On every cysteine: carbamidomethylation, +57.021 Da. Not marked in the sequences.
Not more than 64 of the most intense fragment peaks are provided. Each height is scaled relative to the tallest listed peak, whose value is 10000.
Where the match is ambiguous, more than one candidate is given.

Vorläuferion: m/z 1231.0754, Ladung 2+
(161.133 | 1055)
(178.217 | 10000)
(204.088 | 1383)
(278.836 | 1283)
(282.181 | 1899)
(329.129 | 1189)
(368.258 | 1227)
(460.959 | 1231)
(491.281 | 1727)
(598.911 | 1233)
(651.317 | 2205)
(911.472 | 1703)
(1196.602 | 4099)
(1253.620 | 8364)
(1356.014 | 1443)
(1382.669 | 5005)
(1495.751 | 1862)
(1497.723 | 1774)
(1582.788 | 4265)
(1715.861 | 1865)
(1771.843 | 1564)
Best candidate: VTVSCSGGMSLEGPSTFLCGSSLK, probability 90%
Calculated monoisotopic mass: 2460.1335 Da | Intensity explained: 55% | Bond coverage: 8 of 23 | Measured neutral mass: 2460.136 Da | Order taken from the database: V1-M9, P14-T16, F17-L18, G20-K24
Marked peaks: 491.281 [y5]; 651.317 [y6 +C]; 911.472 [y8 +FL]; 1196.602 [y11 +PST]; 1253.620 [y12 +G]; 1382.669 [y13 +E]; 1495.751 [y14 +L]; 1582.788 [y15 +S]; 282.181 [b3-H2O]

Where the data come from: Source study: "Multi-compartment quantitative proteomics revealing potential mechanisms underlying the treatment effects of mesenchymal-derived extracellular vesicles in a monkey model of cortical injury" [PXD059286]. Species: Macaca mulatta. Sample details: material: depleted plasma; health: cortical injury of primary motor cortex; time: 14 days after injury (before second infusion). Digestion protease: trypsin. The spectra come from Orbitrap Fusion Lumos, and fragmentation was by HCD.